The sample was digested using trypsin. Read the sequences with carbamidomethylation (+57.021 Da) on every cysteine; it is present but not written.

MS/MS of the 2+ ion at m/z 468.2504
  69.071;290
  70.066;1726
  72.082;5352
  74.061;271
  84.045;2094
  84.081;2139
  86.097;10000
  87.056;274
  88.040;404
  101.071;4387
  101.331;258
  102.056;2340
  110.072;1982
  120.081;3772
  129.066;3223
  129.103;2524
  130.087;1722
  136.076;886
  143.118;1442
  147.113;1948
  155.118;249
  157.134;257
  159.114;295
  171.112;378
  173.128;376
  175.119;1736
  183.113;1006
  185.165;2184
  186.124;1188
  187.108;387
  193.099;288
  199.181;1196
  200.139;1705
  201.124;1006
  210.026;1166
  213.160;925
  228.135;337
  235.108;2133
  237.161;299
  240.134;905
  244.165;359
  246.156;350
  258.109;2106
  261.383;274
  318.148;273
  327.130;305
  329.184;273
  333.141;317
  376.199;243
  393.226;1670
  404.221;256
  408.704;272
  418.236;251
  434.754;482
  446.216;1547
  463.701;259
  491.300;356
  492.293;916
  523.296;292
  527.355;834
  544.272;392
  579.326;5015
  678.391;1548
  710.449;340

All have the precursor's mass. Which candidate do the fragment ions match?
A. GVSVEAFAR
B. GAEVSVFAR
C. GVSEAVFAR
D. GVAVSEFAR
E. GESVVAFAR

Answer: B

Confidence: 99%
Explained peaks: immonium V (72.082) | immonium E-H2O (84.045) | a(2) (101.071) | immonium E (102.056) | immonium F (120.081) | b(2) (129.066) | y(1) (175.119) | y(2) (246.156) | b(3) (258.109) | y(3)-NH3 (376.199) | y(3) (393.226) | y(7)²⁺ (404.221) | y(4) (492.293) | y(5) (579.326) | y(6) (678.391)